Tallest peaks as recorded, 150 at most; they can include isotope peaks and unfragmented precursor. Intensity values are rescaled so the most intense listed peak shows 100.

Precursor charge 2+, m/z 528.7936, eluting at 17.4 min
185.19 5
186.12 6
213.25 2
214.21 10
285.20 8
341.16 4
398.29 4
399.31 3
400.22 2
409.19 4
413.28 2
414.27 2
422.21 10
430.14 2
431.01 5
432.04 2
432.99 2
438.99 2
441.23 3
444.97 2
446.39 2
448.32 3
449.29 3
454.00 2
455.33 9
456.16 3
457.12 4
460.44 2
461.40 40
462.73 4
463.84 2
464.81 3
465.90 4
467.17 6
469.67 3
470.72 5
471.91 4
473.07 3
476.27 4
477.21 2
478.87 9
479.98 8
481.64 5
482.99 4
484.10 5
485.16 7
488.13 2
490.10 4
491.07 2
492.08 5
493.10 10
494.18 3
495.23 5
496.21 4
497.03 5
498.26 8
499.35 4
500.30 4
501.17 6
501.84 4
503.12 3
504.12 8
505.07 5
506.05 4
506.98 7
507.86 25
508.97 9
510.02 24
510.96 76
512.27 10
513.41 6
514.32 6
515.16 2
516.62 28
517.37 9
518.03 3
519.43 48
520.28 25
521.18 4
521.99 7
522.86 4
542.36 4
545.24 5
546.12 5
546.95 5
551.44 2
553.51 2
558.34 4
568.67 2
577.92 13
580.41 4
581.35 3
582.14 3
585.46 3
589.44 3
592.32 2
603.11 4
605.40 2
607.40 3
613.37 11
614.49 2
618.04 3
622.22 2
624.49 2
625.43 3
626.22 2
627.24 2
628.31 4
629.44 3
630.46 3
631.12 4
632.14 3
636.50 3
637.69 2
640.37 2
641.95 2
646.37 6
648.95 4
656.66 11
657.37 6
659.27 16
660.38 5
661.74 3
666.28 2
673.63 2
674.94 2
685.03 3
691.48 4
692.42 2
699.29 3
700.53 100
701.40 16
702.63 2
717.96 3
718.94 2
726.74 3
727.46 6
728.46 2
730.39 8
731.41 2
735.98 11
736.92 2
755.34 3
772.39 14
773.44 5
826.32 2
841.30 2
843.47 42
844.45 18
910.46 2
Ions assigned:
659.27,y8
772.39,y9
843.47,y10
422.21,y10^2
214.21,b2
285.20,b3
398.29,b4
512.27,b5
910.46,b11
495.23,b5-NH3
186.12,a2
519.43,precursor-H2O^2
660.38,y8+i
773.44,y9+i
844.45,y10+i
Rank 1: NVALNGGAAAAK (confidence 95%)
Mods: none
Elemental formula: C44H77N15O15
Calculated monoisotopic mass: 1055.5724 Da
Mass error: +0.3 ppm
Explained intensity: 19%
Cleavages seen: 5 of 11
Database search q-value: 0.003
Species: Chlamydomonas reinhardtii
Order not fixed by the main ion series: N1-V2, G6-A11

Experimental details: Taxon: Chlamydomonas reinhardtii. Sample conditions: run type: fraction series; material: whole cells; fraction: 50. The digestion used trypsin. Fragmentation technique: CID. The fragment scans are low resolution (about ±0.5 m/z).